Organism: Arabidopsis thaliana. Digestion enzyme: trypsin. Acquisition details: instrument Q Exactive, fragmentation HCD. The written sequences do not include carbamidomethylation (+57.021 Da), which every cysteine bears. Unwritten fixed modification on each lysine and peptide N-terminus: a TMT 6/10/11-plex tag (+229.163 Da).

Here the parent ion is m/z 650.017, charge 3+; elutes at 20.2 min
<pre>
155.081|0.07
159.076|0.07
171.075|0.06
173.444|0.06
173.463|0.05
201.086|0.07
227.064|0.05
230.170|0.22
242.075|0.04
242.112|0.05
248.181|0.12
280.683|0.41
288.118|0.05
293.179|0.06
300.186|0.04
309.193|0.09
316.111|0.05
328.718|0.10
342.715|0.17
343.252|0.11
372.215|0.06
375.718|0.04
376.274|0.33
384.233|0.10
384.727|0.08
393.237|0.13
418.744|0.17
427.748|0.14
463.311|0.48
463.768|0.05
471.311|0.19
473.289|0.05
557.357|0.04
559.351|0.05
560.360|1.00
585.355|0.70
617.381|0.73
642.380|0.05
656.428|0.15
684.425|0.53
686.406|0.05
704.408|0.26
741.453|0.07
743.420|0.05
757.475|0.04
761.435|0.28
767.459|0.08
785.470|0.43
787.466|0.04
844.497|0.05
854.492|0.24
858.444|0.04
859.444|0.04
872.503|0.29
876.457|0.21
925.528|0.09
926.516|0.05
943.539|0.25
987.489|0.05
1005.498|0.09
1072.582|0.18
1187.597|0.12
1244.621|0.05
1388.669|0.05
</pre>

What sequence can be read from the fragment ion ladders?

The precursor ion at m/z 650.017 carries charge 3+, so its neutral mass is 1947.029 Da.

y ions: C-terminus first, starting mass water plus a proton (19.018):
y1 376.274: +357.256 = K(+229.16)
y2 463.311: +87.037 = S
y3 560.360: +97.049 = P
y4 617.381: +57.021 = G
y5 704.408: +87.027 = S
y6 761.435: +57.027 = G
y7 876.457: +115.022 = D
y8 1005.498: +129.041 = E
Mass difference, last y ion to MH+: 942.54 = an unassigned stretch

b series, read from the N-terminus, starting from a proton (1.007):
b1 343.252: +342.245 = L/I with the terminal +229.16
b2 471.311: +128.059 = Q
b3 585.355: +114.044 = N
b4 684.425: +99.070 = V
b5 785.470: +101.045 = T
b6 872.503: +87.033 = S
b7 943.539: +71.036 = A
b8 1072.582: +129.043 = E
b9 1187.597: +115.015 = D
b10 1244.621: +57.024 = G
b12 1388.669: +144.048 = tentatively G + S, order unknown
Whole peptide (MH+, less water) minus the last b ion: 541.36 = an unassigned stretch

LQNVTSAEDGSGPSK is the matched peptide, and its calculated mass is 1947.031 Da. The mass differences alone cannot distinguish L from I.

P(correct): 99%
Fragment ions: 560.360 y3, 617.381 y4, 585.355 b3, 684.425 b4, 463.311 y2, 785.470 b5, 280.683 y3++, 376.274 y1, 872.503 b6, 761.435 y6, 704.408 y5, 943.539 b7, 854.492 b6-H2O, 230.170 tag ion, 876.457 y7, 471.311 b2, 1072.582 b8, 656.428 a4, 1187.597 b9, 343.252 b1, 925.528 b7-H2O, 309.193 y4++, 1005.498 y8, 767.459 b5-H2O, 159.076 internal-SA, 201.086 internal-AE, 155.081 internal-GP, 372.215 y6-H2O++, 686.406 y5-H2O, 316.111 internal-AED, 242.112 internal-SGP, 1388.669 b12, 926.516 b7-NH3, 288.118 internal-SAE, 743.420 y6-H2O, 987.489 y8-H2O, 1244.621 b10, 300.186 y4-H2O++, 557.357 a3, 859.444 y7-NH3, 757.475 a5, 858.444 y7-H2O